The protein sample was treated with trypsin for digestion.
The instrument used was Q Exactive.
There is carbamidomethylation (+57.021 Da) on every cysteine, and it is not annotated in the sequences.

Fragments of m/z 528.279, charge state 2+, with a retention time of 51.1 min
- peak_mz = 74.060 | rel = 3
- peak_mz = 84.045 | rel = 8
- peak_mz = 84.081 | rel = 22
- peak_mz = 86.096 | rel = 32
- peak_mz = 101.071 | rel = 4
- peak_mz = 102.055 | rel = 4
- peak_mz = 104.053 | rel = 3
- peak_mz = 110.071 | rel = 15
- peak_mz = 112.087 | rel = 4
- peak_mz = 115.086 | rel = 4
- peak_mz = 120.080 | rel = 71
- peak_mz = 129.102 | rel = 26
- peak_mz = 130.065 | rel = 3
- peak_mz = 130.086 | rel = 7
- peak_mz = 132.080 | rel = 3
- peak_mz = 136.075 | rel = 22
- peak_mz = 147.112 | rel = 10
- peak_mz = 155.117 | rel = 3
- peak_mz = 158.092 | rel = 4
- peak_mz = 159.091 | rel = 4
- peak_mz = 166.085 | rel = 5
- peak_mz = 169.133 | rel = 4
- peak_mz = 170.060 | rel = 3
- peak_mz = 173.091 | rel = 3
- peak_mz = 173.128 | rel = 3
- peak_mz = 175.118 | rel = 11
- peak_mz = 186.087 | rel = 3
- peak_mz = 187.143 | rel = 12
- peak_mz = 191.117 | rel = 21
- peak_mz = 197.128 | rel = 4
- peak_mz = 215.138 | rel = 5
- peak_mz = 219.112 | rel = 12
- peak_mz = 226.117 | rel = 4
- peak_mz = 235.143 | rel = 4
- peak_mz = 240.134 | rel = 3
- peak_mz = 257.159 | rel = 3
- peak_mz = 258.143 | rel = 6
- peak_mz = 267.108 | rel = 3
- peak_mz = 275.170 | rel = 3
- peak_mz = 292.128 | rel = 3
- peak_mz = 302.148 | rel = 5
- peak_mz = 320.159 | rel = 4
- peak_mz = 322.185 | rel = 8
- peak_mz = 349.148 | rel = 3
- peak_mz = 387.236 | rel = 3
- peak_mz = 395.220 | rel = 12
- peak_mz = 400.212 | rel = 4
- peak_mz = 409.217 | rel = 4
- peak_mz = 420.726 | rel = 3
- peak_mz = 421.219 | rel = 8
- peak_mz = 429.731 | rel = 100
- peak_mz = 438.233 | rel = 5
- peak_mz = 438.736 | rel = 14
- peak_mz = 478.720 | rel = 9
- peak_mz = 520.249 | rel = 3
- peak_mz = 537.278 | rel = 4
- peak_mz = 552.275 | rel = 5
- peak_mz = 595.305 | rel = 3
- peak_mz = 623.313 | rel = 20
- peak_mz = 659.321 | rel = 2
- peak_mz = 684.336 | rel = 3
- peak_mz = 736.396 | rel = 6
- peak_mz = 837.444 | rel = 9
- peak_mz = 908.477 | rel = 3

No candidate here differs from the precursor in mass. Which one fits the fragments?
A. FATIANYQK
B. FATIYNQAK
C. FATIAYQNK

A (FATIANYQK). In terms of matched b and y ions, the counts are 10 for A, 7 for B and 8 for C.

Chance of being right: 0.99
Peak annotations: imm(T) (74.060), imm(Q-NH3) (84.045), imm(K-NH3) (84.081), imm(L/I) (86.096), imm(Q) (101.071), imm(F) (120.080), y1-H2O (129.102), y1-NH3 (130.086), imm(Y) (136.075), y1 (147.112), a2 (191.117), b2 (219.112), y2-H2O (257.159), y2-NH3 (258.143), y2 (275.170), b3-H2O (302.148), b3 (320.159), internal-ANY (349.148), y3 (438.233), y4 (552.275), y5 (623.313), y6 (736.396), y7 (837.444), y8 (908.477)